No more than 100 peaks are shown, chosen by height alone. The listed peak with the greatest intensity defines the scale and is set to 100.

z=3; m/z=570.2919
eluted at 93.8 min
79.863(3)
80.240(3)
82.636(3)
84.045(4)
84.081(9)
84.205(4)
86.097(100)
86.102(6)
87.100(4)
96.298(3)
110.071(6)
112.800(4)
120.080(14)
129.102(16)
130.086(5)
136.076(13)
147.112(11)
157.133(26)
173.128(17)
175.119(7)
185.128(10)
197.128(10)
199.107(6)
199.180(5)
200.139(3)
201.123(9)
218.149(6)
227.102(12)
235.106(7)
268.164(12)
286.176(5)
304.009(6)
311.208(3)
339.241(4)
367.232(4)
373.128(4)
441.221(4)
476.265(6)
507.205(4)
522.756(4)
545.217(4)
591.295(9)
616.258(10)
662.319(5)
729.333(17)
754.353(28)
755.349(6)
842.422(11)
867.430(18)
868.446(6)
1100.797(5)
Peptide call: DKGEDALIIYDDLTK
Confidence: 99%
Mods: none | Theoretical neutral mass: 1707.8567 Da | Mass error: -1.7 ppm | Explained intensity: 64% | Cleavages seen: 8 of 14 | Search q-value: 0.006 | Neutral mass: 1707.854 Da
Assigned peaks:
84.045 imm. E-H2O
84.081 imm. K-NH3
86.097 imm. L/I
87.100 imm. L/I isotope
129.102 y1-H2O
130.086 y1-NH3
136.076 imm. Y
147.112 y1
157.133 internal AL-CO
185.128 internal AL
227.102 b2-NH3
476.265 y4
507.205 internal IYDD
545.217 b5
591.295 y5
616.258 b6
729.333 b7
754.353 y6
755.349 y6 isotope
842.422 b8
867.430 y7

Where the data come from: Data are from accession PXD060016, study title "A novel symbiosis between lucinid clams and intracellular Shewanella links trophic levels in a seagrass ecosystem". Recorded for this sample: organism: Loripes orbiculatus with symbionts (Candidatus Thiodiazotropha taylori, Shewanella sp.); material: gill tissue; setting: intertidal seagrass sediment. enzyme=trypsin. Tandem mass spectra were obtained on Q Exactive HF by means of HCD fragmentation.